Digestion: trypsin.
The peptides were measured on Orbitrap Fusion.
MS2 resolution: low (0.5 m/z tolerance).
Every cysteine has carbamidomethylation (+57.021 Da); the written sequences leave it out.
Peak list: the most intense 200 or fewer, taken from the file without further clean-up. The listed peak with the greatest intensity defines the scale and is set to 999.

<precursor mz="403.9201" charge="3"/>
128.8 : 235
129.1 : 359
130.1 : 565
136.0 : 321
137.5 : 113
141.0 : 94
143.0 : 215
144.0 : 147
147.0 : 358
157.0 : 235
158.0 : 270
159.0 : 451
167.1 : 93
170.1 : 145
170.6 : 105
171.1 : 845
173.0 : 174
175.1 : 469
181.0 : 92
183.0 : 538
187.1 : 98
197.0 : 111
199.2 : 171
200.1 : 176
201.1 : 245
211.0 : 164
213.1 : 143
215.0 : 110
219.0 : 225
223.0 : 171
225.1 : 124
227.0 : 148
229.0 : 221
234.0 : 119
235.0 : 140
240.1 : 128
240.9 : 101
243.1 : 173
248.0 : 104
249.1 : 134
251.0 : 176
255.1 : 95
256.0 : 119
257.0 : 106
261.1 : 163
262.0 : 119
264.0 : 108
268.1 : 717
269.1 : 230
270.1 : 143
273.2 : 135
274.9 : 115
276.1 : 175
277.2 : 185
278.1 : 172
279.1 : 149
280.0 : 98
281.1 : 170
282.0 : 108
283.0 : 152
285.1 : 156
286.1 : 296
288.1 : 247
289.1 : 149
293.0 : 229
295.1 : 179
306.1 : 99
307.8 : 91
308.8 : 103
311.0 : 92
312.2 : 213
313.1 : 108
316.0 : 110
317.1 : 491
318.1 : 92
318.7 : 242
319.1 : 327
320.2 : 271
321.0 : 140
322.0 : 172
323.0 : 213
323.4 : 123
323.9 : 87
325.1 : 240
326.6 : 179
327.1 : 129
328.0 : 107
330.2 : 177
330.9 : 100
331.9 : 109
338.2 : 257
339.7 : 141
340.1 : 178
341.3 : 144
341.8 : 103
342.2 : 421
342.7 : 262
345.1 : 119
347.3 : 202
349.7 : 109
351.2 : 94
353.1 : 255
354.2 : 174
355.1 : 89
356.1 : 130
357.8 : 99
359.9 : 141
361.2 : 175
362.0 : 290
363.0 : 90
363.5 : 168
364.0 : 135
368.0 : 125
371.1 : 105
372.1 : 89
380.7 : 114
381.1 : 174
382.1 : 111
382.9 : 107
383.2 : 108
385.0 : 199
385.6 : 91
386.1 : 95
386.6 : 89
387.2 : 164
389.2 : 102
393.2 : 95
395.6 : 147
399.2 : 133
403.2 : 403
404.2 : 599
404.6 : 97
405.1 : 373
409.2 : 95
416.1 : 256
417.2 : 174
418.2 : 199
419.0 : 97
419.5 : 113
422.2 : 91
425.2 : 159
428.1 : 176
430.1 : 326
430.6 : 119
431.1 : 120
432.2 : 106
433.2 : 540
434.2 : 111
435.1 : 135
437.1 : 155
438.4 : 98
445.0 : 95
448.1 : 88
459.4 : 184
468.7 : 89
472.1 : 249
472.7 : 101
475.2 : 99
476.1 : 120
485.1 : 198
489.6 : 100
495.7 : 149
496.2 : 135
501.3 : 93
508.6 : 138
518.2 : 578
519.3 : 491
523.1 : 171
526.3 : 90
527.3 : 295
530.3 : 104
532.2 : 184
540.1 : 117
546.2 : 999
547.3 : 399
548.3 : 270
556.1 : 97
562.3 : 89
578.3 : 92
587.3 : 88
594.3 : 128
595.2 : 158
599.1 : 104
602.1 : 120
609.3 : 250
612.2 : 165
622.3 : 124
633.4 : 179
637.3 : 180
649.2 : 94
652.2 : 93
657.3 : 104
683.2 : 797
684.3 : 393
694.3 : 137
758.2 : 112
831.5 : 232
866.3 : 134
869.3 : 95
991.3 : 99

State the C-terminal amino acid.
Lysine [K].

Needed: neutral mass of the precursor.
In daltons, 1208.738, from (m/z − 1.00728) × 3.

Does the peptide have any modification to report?
No modifications to list.

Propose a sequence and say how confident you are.
* RYILHPLGLK (confidence 99%)

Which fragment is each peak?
{"147.0": "y1+ +K", "317.1": "y3+ +GL", "159.0": "y3++", "430.1": "y4+ +L", "389.2": "y7++ +LHP", "433.2": "b3+ +RYI", "546.2": "b4+ +L", "683.2": "b5+ +H", "342.2": "b5++", "129.1": "a1+ or y1-H2O+", "527.3": "y5+ or y9++", "136.0": "Imm-Y", "434.2": "b3+ iso1", "547.3": "b4+ iso1", "684.3": "b5+ iso1"}

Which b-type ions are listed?
b3, b4 and b5.

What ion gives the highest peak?
The annotation at m/z 546.2 is b4+, which stands for the first 4 residues (RYIL), charge 1+.

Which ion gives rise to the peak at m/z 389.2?
m/z 389.2 is y7++: the last 7 residues (LHPLGLK), charge 2+.

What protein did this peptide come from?
Large ribosomal subunit protein uL2 (rplB, Q110B0), residues 102 to 111.